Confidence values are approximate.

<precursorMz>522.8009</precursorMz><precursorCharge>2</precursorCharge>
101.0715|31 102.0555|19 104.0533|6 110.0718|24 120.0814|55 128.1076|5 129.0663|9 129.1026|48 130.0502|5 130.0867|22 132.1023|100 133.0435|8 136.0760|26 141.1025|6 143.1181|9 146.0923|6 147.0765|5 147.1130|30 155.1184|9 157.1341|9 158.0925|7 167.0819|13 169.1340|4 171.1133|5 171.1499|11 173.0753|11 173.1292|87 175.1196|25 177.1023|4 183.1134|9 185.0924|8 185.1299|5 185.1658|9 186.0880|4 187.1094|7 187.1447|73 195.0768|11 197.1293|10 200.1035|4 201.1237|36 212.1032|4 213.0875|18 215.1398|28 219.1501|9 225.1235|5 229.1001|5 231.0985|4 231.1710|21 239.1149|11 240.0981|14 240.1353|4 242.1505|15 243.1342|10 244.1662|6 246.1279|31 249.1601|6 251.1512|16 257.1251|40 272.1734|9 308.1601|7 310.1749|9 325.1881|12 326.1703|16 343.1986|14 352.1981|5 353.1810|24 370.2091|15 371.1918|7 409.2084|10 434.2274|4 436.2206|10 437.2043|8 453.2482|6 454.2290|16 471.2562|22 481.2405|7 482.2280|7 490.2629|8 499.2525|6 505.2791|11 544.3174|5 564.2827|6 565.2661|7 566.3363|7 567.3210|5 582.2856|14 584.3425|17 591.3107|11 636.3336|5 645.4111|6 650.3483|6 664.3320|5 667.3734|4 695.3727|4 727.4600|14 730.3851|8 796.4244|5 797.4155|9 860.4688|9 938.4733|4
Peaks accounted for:
101.0715,Imm-Q
102.0555,Imm-E
132.1023,y1+
187.1447,a2+
197.1293,b2-H2O+
215.1398,b2+
231.1710,y2+
325.1881,b3-H2O+
326.1703,b3-NH3+
343.1986,b3+
353.1810,internal QLE-H2O
370.2091,internal IQQ
371.1918,internal QLE
453.2482,b4-H2O+
454.2290,b4-NH3+
471.2562,b4+
499.2525,internal QQLE
566.3363,b5-H2O+
567.3210,b5-NH3+
584.3425,b5+
695.3727,b6-H2O+
796.4244,b7-H2O+
Best hit: TIQQLETVL
ID confidence: 99%
Close rivals: nothing close
Calculated mass: 1043.5863 Da
Matched intensity: 33%
Bond coverage: 6 of 8
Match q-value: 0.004
Protein: HEAT repeat-containing protein 1 (HEATR1, Q9H583)
Measured neutral mass: 1043.587 Da

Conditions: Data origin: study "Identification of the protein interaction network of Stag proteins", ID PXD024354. The sample was prepared from Homo sapiens. Sample conditions: strain: HCT116 RAD21-mAID-mClover OsTIR1; material: chromatin-bound protein immunoprecipitate. Proteolytic enzyme: trypsin. The mass spectrometer was Q Exactive. Peaks come from MaxQuant's processed lists, in which most multiply charged fragments are given as 1+.